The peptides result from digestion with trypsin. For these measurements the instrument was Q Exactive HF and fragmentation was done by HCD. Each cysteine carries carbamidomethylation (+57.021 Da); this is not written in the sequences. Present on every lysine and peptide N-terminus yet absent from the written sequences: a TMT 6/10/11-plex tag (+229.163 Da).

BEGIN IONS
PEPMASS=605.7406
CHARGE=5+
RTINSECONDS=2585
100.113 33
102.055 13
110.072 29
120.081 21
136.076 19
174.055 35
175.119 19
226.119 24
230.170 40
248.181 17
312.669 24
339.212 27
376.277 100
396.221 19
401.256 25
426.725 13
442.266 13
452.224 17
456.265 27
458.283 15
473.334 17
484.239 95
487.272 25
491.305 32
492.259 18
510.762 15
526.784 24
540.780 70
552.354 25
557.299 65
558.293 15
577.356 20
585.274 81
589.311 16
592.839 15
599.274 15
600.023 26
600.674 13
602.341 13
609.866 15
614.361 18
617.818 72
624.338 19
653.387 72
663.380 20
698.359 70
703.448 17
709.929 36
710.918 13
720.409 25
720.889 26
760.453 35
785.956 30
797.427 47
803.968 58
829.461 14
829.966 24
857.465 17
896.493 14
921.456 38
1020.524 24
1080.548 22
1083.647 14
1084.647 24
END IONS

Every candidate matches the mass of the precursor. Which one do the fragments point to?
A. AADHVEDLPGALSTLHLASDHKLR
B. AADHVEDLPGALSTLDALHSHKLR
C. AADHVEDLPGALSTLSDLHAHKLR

Select C (AADHVEDLPGALSTLSDLHAHKLR). Matches among the b and y ions: 14 for A, 14 for B and 16 for C.

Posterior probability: 99%
Fragment assignments:
m/z 102.055: imm E
m/z 110.072: imm H
m/z 175.119: y1
m/z 226.119: int. PGA
m/z 230.170: tag ion
m/z 312.669: b4++
m/z 426.725: b6++
m/z 484.239: b7++
m/z 487.272: b3
m/z 540.780: b8++
m/z 552.354: y7++
m/z 589.311: b9++
m/z 602.341: p-NH3^5
m/z 609.866: y8++
m/z 617.818: b10++
m/z 624.338: b4
m/z 653.387: y9++
m/z 709.929: y10++
m/z 760.453: y11++
m/z 803.968: y12++
m/z 1080.548: b8